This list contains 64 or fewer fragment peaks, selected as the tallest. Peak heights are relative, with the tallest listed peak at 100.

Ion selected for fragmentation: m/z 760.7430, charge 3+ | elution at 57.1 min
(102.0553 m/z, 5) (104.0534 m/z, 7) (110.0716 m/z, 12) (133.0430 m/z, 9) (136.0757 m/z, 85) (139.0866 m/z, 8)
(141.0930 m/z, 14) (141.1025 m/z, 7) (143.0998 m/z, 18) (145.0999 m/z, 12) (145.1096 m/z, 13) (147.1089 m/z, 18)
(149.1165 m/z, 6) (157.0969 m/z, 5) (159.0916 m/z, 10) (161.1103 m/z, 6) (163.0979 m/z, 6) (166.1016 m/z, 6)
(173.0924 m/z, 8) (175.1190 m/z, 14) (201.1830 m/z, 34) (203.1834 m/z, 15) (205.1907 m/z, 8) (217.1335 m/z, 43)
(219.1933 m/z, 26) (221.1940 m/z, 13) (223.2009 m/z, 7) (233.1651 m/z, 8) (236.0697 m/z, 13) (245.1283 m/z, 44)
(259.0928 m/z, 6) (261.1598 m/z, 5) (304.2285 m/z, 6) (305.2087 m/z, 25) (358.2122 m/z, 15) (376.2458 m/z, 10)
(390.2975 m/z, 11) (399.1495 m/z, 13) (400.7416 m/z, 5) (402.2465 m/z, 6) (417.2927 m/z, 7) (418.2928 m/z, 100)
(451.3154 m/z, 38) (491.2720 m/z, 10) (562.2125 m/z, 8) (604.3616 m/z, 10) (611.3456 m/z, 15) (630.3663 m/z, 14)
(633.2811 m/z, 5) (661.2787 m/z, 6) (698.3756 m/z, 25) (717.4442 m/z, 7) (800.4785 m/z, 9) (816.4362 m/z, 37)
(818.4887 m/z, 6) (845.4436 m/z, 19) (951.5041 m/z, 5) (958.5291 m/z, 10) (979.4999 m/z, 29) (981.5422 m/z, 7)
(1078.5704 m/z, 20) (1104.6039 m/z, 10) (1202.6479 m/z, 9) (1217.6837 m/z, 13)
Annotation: y1 +K[+304.2054] at 451.3154, y2 +C[+57.0215] at 611.3456, y3 +S at 698.3756, y4 +F at 845.4436, y5 +L at 958.5291, y7 +PF at 1202.6479, b1 +[+304.2054]-L at 418.2928, b5 at 816.4362, b6 +Y at 979.4999, b7 +V at 1078.5704, a1 at 390.2975, a6 at 951.5041, internal PF-CO at 217.1335, internal FL-CO at 233.1651, internal PF at 245.1283, internal FL at 261.1598, internal PFL at 358.2122, internal PDGE at 399.1495, internal PDGEY at 562.2125, internal PDGEYV at 661.2787, Imm-E at 102.0553, Imm-C(cam) at 133.0430, Imm-Y at 136.0757, tag ion at 305.2087
Shortlist: {"[+304.2054]-LPDGEYVPFLFSC[+57.0215]K[+304.2054]": "confident"}
Mods: an iTRAQ 8-plex tag on the N-terminus, carbamidomethylation on C13 and an iTRAQ 8-plex tag on K14
Explained intensity: 58%
Bond coverage: 9 of 13
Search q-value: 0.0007
Order not fixed by the main ion series: P2-E5, P8-F9

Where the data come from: Sample source (organism): Prorocentrum donghaiense. The study asks how temperature changes the proteome of the marine dinoflagellate Prorocentrum donghaiense. Cultures were acclimated semi-continuously at 19, 22, 25 and 28 °C, and two biological replicates per temperature were combined in one iTRAQ 8-plex set that was fractionated before LC-MS/MS. Sample details: material: cells; medium: K medium in filtered seawater (30 psu); itraq mix: 19, 22, 25 and 28 °C, two biological replicates each. enzyme=trypsin. Peptides were fragmented with HCD and the spectra were recorded on Q Exactive.